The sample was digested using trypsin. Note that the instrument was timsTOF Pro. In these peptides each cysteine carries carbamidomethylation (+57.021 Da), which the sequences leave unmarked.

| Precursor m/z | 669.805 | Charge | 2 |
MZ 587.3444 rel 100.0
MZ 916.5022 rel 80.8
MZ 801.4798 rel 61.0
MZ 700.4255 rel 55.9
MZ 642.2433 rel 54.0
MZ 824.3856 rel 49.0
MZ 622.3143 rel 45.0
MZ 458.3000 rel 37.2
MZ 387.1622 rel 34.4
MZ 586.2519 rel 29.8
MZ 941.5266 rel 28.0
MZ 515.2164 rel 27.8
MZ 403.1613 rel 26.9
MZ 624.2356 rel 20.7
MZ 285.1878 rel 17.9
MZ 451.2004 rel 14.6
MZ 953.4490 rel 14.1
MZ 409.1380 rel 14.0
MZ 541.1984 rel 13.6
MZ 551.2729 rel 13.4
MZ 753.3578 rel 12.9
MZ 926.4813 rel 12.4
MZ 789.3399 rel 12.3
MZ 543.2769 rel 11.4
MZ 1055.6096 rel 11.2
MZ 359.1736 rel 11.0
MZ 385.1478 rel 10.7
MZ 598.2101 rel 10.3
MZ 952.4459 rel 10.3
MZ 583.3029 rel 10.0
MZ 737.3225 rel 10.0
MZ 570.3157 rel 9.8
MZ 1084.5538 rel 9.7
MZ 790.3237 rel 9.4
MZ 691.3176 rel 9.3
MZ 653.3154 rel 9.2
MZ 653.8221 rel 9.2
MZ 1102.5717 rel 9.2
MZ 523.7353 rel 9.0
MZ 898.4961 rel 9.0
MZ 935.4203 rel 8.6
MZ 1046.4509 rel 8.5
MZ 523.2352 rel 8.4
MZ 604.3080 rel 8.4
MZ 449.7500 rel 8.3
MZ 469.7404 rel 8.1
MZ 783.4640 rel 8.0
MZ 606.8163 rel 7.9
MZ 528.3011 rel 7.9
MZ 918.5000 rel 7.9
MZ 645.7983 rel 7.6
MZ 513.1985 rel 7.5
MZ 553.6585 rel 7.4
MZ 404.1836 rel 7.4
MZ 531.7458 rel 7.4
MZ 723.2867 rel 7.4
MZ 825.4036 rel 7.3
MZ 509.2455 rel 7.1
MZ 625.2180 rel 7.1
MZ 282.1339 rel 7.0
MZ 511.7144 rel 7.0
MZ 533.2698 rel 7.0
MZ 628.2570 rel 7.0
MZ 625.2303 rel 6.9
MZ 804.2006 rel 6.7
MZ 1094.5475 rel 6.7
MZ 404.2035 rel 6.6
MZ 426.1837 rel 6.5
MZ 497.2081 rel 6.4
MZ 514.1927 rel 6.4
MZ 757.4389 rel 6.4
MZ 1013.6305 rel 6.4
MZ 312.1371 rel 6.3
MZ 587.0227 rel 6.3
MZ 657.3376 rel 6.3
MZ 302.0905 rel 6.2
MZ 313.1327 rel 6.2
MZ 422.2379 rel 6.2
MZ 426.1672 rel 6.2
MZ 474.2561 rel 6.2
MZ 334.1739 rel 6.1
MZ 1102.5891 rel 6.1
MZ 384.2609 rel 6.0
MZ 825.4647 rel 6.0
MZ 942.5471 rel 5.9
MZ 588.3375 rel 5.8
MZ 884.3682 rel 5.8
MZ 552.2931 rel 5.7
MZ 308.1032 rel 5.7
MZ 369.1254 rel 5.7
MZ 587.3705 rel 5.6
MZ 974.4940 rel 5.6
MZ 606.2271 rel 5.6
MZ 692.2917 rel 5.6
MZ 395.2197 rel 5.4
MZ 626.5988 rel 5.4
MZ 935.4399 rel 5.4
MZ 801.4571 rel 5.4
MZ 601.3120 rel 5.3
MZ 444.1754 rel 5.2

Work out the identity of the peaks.
422.2379 (y3 +FQK), 551.2729 (y4 +E), 622.3143 (y5 +A), 753.3578 (y6 +M), 824.3856 (y7 +A), 952.4459 (y8 +Q), 387.1622 (b3 +[-17.0265]-QFQ), 515.2164 (b4 +Q), 586.2519 (b5 +A), 533.2698 (y4-H2O), 604.3080 (y5-H2O), 404.1836 (y7-NH3++), 935.4203 (y8-NH3), 531.7458 (y9-H2O++), 497.2081 (b4-H2O), 1046.4509 (b9-H2O), 359.1736 (a3), 403.1613 (internal AMAE)

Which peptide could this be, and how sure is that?
* [-17.0265]-QFQQAMAEFQK, 99%

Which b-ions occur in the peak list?
b3, b4 and b5.

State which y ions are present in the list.
y3, y4, y5, y6, y7 and y8.

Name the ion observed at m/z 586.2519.
The annotation at m/z 586.2519 is b5, which stands for the first 5 residues (QFQQA), charge 1+.